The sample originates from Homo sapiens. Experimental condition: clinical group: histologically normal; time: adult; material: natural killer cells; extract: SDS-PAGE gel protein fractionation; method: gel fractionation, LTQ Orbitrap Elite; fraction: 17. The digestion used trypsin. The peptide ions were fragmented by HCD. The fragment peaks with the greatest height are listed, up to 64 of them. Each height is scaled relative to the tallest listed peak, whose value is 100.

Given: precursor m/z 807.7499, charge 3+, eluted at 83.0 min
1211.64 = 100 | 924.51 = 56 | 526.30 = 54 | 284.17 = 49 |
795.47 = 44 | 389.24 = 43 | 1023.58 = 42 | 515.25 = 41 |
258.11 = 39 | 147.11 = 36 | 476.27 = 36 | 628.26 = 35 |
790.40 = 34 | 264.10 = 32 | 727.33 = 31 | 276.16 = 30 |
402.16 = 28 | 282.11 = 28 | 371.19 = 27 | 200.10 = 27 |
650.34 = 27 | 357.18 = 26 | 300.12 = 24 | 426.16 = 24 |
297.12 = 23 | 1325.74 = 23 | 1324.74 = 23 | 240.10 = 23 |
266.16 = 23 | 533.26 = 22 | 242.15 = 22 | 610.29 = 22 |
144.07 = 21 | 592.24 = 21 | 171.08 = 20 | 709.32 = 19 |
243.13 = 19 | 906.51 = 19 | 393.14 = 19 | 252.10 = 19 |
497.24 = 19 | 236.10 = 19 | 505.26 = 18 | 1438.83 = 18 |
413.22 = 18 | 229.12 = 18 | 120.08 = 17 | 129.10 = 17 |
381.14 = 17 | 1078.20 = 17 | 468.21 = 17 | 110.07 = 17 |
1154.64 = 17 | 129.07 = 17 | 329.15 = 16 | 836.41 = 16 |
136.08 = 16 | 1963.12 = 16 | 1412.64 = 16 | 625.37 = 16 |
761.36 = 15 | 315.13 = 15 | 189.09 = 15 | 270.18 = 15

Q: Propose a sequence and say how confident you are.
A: (+42.01)-EQEAQVEQLLGMVEGLVLEHK (0.99)

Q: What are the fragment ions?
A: 1211.64 is y11; 924.51 is y8; 526.30 is y4; 284.17 is y2; 795.47 is y7; 389.24 is y7-H2O²⁺; 1023.58 is y9; 258.11 is int QE; 147.11 is y1; 628.26 is b5; 727.33 is b6; 282.11 is b2-H2O; 371.19 is int EQL; 200.10 is int AQ; 357.18 is int QVE; 300.12 is b2; 1325.74 is y12+i; 1324.74 is y12; 240.10 is int QE-H2O; 266.16 is y2-H2O; 242.15 is int QL; 144.07 is a1; 709.32 is b6-H2O; 243.13 is int LE; 906.51 is y8-H2O; 413.22 is y3; 229.12 is int VE; 129.10 is y1-H2O; 110.07 is imm(H); 1154.64 is y10; 329.15 is int QEA; 625.37 is y5; 270.18 is int GLV

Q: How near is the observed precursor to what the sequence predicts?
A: Error in ppm: +0.9 (calculated m/z 807.7492).

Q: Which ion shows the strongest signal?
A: The peak at m/z 1211.64 comes from y11, that is, the last 11 residues (GMVEGLVLEHK), charge 1+.

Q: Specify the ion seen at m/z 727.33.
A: That peak, m/z 727.33, is b6: the first 6 residues (EQEAQV), charge 1+.

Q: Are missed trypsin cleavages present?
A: Count: 0.